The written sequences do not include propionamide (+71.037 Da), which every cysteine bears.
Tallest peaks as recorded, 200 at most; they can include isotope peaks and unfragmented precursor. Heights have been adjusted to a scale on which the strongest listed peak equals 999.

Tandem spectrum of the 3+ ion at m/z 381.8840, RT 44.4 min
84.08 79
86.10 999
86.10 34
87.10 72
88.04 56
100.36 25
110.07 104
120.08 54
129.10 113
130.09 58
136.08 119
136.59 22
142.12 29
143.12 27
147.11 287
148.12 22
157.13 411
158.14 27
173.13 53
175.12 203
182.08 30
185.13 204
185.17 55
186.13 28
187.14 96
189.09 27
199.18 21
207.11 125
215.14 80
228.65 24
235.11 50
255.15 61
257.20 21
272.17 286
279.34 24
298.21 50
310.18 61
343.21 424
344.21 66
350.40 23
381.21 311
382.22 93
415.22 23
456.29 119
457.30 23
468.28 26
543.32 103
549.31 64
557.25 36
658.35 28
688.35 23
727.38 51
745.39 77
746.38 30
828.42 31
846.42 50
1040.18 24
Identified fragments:
ion	m/z
y1 +R	175.12
y2 +P	272.17
y2^2	136.59
y3 +A	343.21
y4 +L	456.29
y4^2	228.65
y5 +S	543.32
y6 +D	658.35
y7 +S	745.39
y8 +T	846.42
b2 +AI	185.13
b3 +I	298.21
b7	688.35
y2-NH3	255.15
y7-H2O	727.38
y8-H2O	828.42
b5-H2O	468.28
a2	157.13
int(IT-CO)	187.14
int(TS)	189.09
int(IT)	215.14
L/I immonium	86.10
D immonium	88.04
L/I immonium 13C	87.10
a2 13C	158.14
b2 13C	186.13
y3 13C	344.21
y4 13C	457.30
Possible identities: {"AIITSDSLAPR": "99%"}
Modified residues: none; Formula: C49H86N14O17; Calculated monoisotopic mass: 1142.6295 Da; Precursor error: +0.6 ppm; Matched intensity: 65%; Bonds covered: 9 of 10; Order not fixed by the main ion series: A1-I2

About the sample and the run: The sample under study is from Bos taurus. Conditions of this sample: strain: German Holstein; material: kidney cortex and medulla; medium: total mixed ration, 15% crude protein. Peptides were produced with trypsin as the protease. Analysis was carried out on Q Exactive HF.